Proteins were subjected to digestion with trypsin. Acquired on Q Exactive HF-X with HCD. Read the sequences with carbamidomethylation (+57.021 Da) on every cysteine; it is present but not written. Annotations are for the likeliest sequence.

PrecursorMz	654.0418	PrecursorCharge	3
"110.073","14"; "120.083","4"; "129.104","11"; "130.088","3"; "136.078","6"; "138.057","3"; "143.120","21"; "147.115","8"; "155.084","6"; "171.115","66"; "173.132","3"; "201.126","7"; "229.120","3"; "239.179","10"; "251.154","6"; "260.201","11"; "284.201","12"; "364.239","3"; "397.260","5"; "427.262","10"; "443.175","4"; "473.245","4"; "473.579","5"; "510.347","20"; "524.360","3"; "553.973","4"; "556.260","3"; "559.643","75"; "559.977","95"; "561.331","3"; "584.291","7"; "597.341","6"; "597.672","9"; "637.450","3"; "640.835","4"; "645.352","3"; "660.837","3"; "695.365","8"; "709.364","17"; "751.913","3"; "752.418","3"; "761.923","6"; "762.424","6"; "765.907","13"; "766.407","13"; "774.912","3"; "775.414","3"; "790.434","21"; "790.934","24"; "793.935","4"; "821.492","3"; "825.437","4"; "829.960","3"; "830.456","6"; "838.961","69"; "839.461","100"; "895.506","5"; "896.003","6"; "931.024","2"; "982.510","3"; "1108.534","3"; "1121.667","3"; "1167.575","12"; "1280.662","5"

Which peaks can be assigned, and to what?
147.115 y1 +K | 260.201 y2 +L | 397.260 y3 +H | 510.347 y4 +L | 821.492 y7 +PVD | 1121.667 y10 +GSR | 561.331 y10²⁺ | 761.923 y14²⁺ | 790.434 y15²⁺ +G | 838.961 y16²⁺ +P | 559.643 y16³⁺ | 895.506 y17²⁺ +L | 597.341 y17³⁺ | 931.024 y18²⁺ +A | 171.115 b2 +VA | 284.201 b3 +L | 839.461 b9 | 129.104 y1-H2O | 130.088 y1-NH3 | 829.960 y16-H2O²⁺ | 143.120 a2 | 364.239 internal-LHL | 443.175 internal-PGGCA | 556.260 internal-PGGCAI | 110.073 imm H | 559.977 y16³⁺ isotope | 597.672 y17³⁺ isotope | 762.424 y14²⁺ isotope | 790.934 y15²⁺ isotope | 830.456 y16-H2O²⁺ isotope | 896.003 y17²⁺ isotope

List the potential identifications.
VALPGGCAIGSRPVDLHLK
Chance of being right: 99%